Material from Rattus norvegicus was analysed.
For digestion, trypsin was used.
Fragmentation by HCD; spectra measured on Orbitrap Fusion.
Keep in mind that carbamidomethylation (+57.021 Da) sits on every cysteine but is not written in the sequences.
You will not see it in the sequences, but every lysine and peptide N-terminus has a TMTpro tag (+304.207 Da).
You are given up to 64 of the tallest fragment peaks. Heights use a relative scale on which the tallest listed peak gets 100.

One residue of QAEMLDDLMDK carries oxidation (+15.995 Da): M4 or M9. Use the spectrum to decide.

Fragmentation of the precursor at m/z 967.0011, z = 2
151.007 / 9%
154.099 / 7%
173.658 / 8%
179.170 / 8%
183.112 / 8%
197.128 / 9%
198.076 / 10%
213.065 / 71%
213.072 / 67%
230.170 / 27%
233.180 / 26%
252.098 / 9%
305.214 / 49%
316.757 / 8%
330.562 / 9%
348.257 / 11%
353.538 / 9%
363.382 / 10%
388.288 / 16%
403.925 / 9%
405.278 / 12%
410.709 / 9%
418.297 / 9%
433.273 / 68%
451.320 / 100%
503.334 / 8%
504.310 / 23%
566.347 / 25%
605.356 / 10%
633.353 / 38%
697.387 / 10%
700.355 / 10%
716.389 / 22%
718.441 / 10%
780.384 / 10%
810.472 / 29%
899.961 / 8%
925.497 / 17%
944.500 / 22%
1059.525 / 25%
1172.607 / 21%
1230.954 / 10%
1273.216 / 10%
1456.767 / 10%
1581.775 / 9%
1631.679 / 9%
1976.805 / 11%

The answer is M4, corresponding to QAEM(ox)LDDLMDK. Supporting ion data: y3 at 697.387, y4 at 810.472 and y5 at 925.497. Fit: M4, not M9.

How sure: 99%
Ion assignments: intact tag 305.214 | a1 405.278 | b1 433.273 | y1 451.320 | b2 504.310 | y2 566.347 | a3 605.356 | b3 633.353 | y3 697.387 | b4-CH4SO 716.389 | b4 780.384 | y4 810.472 | y5 925.497 | b6-CH4SO 944.500 | b7-CH4SO 1059.525 | b8-CH4SO 1172.607